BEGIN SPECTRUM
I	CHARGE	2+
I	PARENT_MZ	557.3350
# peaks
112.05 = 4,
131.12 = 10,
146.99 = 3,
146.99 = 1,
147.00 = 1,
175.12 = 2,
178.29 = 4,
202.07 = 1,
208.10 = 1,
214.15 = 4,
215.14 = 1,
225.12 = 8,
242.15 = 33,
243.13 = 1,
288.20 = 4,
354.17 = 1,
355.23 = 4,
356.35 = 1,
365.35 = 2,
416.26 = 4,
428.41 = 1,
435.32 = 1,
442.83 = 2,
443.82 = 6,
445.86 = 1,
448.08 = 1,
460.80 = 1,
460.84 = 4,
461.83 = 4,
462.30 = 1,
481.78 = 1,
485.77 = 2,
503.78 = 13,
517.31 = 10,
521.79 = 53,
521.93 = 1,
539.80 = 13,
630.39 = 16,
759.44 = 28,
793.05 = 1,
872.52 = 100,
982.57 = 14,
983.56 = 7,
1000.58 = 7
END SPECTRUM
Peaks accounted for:
mz,ion
175.12,y1
288.20,y2
416.26,y3
517.31,y4
630.39,y5
759.44,y6
872.52,y7
1000.58,y8
242.15,b2
355.23,b3
982.57,y8-H2O
983.56,y8-NH3
225.12,b2-NH3
214.15,a2
215.14,internal LT
243.13,internal LE
Interpretation: IQLELTQLR
Conf.: 0.99
Chemical formula: C49H88N14O15 | Theoretical neutral mass: 1112.6554 Da | Precursor mass error: +0.1 ppm | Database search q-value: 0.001 | Stretches of unproven order: none

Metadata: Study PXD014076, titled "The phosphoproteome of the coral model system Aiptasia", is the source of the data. Sample source (organism): Exaiptasia diaphana. Urea lysis, FASP trypsin/Lys-C digestion, high pH reversed-phase fractionation, TiO2 phosphopeptide enrichment, nanoLC on C18 with Q Exactive HF (DDA) or Orbitrap Fusion Lumos (DIA). Proteolysis was carried out with trypsin. Processing: isotope clusters collapsed and converted to charge 1; other peaks left as measured.